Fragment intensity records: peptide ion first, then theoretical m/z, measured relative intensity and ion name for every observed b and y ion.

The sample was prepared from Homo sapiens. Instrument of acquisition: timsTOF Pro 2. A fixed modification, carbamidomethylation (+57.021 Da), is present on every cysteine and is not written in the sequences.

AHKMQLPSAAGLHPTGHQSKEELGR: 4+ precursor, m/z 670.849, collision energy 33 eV
209.103 | 33% b2
337.198 | 42% b3
345.224 | 51% y3
355.194 | 90% b6++
468.239 | 58% b4
473.751 | 51% y8++
474.267 | 31% y4
482.755 | 31% b9++
542.281 | 72% y9++
546.785 | 60% b11++
570.791 | 35% y10++
596.297 | 47% b5
603.310 | 15% y5
603.327 | 97% b12++
621.315 | 100% y11++
669.842 | 90% y12++
671.856 | 33% b13++
709.381 | 38% b6
731.405 | 15% y6
738.371 | 82% y13++
818.437 | 47% y7
858.942 | 31% y16++
894.461 | 31% y17++
931.976 | 56% b18++
937.977 | 61% y18++
946.495 | 18% y8
986.503 | 72% y19++
1092.562 | 56% b11
1140.576 | 38% y10
1241.623 | 69% y11
1338.676 | 72% y12

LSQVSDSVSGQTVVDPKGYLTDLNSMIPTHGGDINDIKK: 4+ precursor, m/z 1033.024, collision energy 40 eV
329.182 | 75% b3
388.292 | 34% y3
428.250 | 17% b4
515.282 | 17% b5
630.309 | 62% b6
647.841 | 100% y12++
717.341 | 44% b7
816.410 | 38% b8
845.473 | 16% y7
959.516 | 23% y9
1035.020 | 36% y19++
1189.570 | 62% b12
1288.638 | 17% b13
1294.675 | 41% y12
1296.145 | 33% b25++
1314.178 | 48% y24++
1421.226 | 75% y26++
1502.733 | 75% b15
1521.284 | 17% y28++

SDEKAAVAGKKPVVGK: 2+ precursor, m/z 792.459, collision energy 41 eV
204.134 | 55% y2
303.203 | 28% y3
332.109 | 33% b3
402.271 | 53% y4
460.204 | 85% b4
499.324 | 69% y5
531.241 | 60% b5
602.278 | 100% b6
627.419 | 51% y6
701.346 | 64% b7
772.384 | 71% b8
812.535 | 26% y8
829.405 | 71% b9
883.572 | 73% y9
957.500 | 13% b10
982.641 | 86% y10
1053.678 | 29% y11
1085.595 | 37% b11
1124.715 | 14% y12
1281.716 | 65% b13
1380.785 | 13% b14

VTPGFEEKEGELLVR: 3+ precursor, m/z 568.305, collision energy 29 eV
500.355 | 47% y4
629.398 | 26% y5
674.859 | 21% y11++
686.420 | 60% y6
751.896 | 100% y13++
815.462 | 64% y7

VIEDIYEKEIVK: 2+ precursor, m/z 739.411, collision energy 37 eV
213.160 | 58% b2
342.202 | 14% b3
359.265 | 19% y3
457.229 | 77% b4
616.403 | 12% y5
733.377 | 30% b6
908.509 | 100% y7
990.514 | 61% b8
1021.593 | 69% y8
1119.557 | 36% b9
1136.620 | 56% y9
1265.662 | 12% y10
1378.746 | 14% y11

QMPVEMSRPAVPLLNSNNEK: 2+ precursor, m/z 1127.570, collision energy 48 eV
585.270 | 11% b5
591.273 | 24% y5
705.316 | 27% y6
818.400 | 44% y7
959.444 | 64% b8
1028.537 | 25% y9
1127.534 | 100% b10
1127.605 | 52% y10
1226.602 | 24% b11
1295.695 | 12% y12
1436.739 | 22% b13
1669.869 | 34% y15

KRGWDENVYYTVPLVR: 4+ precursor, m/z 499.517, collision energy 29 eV
387.271 | 30% y3
443.712 | 100% b7++
484.324 | 73% y4
493.246 | 65% b8++
574.778 | 35% b9++
643.331 | 52% b5
684.440 | 99% y6
772.374 | 29% b6
886.417 | 13% b7
985.485 | 70% b8

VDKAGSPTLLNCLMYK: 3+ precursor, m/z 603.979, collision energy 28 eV
310.176 | 15% y2
328.174 | 98% b7++
357.669 | 34% y5++
441.217 | 34% y3
471.233 | 80% y7++
471.256 | 39% b5
558.288 | 12% b6
626.825 | 40% y10++
655.341 | 43% b7
714.331 | 27% y5
734.370 | 32% y13++
756.389 | 40% b8
798.418 | 29% y14++
828.374 | 50% y6
869.473 | 46% b9
941.458 | 100% y7
982.557 | 15% b10
1054.542 | 35% y8
1155.590 | 26% y9
1252.643 | 26% y10

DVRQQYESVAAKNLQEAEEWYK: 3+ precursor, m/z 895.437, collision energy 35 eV
310.176 | 39% y2
371.204 | 14% b3
496.255 | 33% y3
503.733 | 16% b8++
553.267 | 100% b9++
588.786 | 39% b10++
625.298 | 65% y4
627.321 | 16% b5
745.373 | 52% b13++
754.341 | 75% y5
790.391 | 71% y13++
1030.506 | 38% b18++
1082.479 | 32% y8
1176.564 | 32% b10
1188.067 | 20% b20++
1247.601 | 61% b11
1269.598 | 75% b21++
1309.606 | 29% y10
1579.775 | 35% y13

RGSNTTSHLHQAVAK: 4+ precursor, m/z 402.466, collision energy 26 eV
301.162 | 64% b3
317.218 | 13% y3
388.255 | 47% y4
415.205 | 80% b4
495.778 | 100% y9++
516.253 | 99% b5
653.373 | 30% y6
704.332 | 29% b7
766.457 | 42% y7
841.391 | 14% b8

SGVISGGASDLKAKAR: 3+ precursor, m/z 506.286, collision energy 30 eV
445.288 | 39% y4
537.307 | 100% y11++
558.288 | 39% b7
572.304 | 8% b13++
580.823 | 66% y12++
629.325 | 15% b8
637.365 | 23% y13++
801.494 | 17% y7

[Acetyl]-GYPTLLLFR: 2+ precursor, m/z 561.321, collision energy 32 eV
322.187 | 62% y2
435.271 | 39% y3
461.203 | 40% b4
548.355 | 54% y4
661.440 | 57% y5
762.487 | 90% y6
859.540 | 100% y7

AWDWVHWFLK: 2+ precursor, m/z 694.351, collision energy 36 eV
258.124 | 55% b2
373.151 | 78% b3
407.265 | 82% y3
559.230 | 24% b4
593.345 | 100% y4
658.298 | 66% b5
730.404 | 66% y5
795.357 | 53% b6
829.472 | 59% y6
981.437 | 79% b7
1015.551 | 28% y7
1128.505 | 25% b8
1130.578 | 83% y8
1241.589 | 23% b9

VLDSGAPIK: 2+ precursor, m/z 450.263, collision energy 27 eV
357.250 | 94% y3
428.287 | 9% y4
485.308 | 41% y5
572.340 | 89% y6
640.330 | 40% b7
687.367 | 100% y7
800.451 | 45% y8